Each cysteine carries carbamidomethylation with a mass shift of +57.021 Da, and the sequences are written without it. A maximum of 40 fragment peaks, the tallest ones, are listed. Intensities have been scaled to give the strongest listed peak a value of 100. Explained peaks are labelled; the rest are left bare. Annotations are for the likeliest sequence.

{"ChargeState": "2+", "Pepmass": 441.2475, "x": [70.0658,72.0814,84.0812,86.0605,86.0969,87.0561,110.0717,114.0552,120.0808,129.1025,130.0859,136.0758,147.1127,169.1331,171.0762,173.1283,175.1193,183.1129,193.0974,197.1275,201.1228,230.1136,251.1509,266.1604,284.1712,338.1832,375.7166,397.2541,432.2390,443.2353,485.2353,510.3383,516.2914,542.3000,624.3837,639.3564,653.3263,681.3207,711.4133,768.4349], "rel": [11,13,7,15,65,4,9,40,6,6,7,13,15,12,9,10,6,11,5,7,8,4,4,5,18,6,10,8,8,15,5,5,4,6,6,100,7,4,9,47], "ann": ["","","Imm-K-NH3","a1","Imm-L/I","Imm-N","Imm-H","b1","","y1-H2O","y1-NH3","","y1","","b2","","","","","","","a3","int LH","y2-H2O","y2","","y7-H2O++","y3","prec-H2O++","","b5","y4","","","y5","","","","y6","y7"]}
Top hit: [+42.0106]-AGSNILHK
P(correct): 99%
Alternative assignments: none close
PTMs: acetylation on the N-terminus | Molecular formula: C38H64N12O12 | Calculated mass: 880.4767 Da | Precursor error: +4.3 ppm | Explained intensity: 56% | Cleavages seen: 7 of 7 | Source protein: Probable protein phosphatase 2C 58 (At4g28400, Q93YW5) | Residues: 2-9 | Precursor neutral mass: 880.480 Da

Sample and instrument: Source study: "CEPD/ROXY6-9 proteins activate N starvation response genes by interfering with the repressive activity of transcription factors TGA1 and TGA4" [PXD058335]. Sample species: Arabidopsis thaliana. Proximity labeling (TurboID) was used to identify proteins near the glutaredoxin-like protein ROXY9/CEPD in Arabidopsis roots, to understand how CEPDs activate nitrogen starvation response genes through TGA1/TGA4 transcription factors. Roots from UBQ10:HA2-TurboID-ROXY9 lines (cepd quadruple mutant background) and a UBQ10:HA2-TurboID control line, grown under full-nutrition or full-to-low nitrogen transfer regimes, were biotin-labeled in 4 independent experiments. Sample conditions: strain: Col-0; material: root; treatment: biotin 150 µM, 1 h; extract: streptavidin pull-down of biotinylated proteins. Protease used: trypsin. Mass spectrometer used: Q Exactive HF. Multiply charged fragments may be listed at their singly charged m/z, since the data were charge-deconvoluted.